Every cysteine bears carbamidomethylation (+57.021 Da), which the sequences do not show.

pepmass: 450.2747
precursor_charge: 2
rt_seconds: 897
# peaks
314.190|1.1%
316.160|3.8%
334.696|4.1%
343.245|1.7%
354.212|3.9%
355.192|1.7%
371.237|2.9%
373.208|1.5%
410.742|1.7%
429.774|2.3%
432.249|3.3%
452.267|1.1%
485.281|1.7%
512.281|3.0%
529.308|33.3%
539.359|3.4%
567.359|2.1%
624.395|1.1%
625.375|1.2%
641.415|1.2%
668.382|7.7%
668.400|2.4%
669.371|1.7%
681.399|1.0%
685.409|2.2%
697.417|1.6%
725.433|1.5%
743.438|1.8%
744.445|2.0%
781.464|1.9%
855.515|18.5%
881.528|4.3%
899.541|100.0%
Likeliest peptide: TLRPVTGR - very high
Elemental formula: C38H70N14O11; Calculated mass: 898.5348 Da; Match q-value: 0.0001; Protein match: Cobyric acid synthase (cobQ, A0A0H3C8A6); Residues: 372-379
Peak identities: 899.54: precursor, 529.31: y5, 668.38: y6-NH3, 334.70: y6-NH3++, 354.21: b3-NH3, 316.16: y3-NH3, 432.25: y4, 512.28: y5-NH3, 371.24: b3, 668.40: b6, 685.41: y6, 567.36: b5, 781.46: y7-NH3, 343.25: a3, 725.43: b7

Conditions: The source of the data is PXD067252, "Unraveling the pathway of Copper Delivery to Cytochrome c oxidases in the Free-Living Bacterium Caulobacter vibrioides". This one is from Caulobacter vibrioides NA1000. Sample conditions: strain: NA1000; material: whole cells. The digesting enzyme was trypsin. For these measurements the instrument was timsTOF Pro.